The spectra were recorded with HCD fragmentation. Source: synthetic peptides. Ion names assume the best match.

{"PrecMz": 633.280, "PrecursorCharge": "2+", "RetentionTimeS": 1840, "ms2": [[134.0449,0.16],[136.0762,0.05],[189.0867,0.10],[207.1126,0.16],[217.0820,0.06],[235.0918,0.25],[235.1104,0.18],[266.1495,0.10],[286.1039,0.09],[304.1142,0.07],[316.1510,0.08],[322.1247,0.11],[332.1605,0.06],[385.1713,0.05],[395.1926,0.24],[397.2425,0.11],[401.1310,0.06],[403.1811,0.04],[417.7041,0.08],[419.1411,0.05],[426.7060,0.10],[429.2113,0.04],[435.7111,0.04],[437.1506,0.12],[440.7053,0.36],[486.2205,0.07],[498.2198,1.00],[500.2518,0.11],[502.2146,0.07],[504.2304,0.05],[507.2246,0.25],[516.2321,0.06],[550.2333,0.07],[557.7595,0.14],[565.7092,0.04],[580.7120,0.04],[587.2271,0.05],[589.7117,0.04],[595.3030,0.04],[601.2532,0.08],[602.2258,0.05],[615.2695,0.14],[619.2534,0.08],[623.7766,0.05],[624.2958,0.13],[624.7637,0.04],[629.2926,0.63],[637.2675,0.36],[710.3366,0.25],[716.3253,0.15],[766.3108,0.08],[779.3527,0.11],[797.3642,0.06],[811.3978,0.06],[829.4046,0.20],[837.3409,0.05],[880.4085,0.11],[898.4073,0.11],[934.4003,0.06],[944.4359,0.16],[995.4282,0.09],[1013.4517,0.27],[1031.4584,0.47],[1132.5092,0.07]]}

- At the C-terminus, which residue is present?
  Aspartate, D.

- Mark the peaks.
  y1: 134.0449
imm. Y: 136.0762
internal ST: 189.0867
a2: 207.1126
y2-H2O: 217.0820
y2: 235.0918
b2: 235.1104
internal APP: 266.1495
y3-H2O: 304.1142
internal SLD: 316.1510
y3: 322.1247
b3: 332.1605
internal PAES: 385.1713
internal PPAE: 395.1926
internal SLDS: 403.1811
y4-H2O: 419.1411
b4: 429.2113
y4: 437.1506
b5: 500.2518
y5: 550.2333
y6-H2O: 619.2534
p-NH3^2+: 624.7637
b6: 629.2926
y6: 637.2675
b7: 716.3253
y7: 766.3108
b8-H2O: 811.3978
b8: 829.4046
y8: 837.3409
y9: 934.4003
b9: 944.4359
b10-H2O: 1013.4517
b10: 1031.4584
b11: 1132.5092

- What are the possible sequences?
  YAPPAESLDSTD, probability 99%

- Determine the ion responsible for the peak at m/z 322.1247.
  m/z 322.1247: y3, the last 3 residues (STD), charge 1+.

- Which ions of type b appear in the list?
  b2, b3, b4, b5, b6, b7, b8, b9, b10 and b11.

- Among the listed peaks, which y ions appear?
  y1, y2, y3, y4, y5, y6, y7, y8 and y9.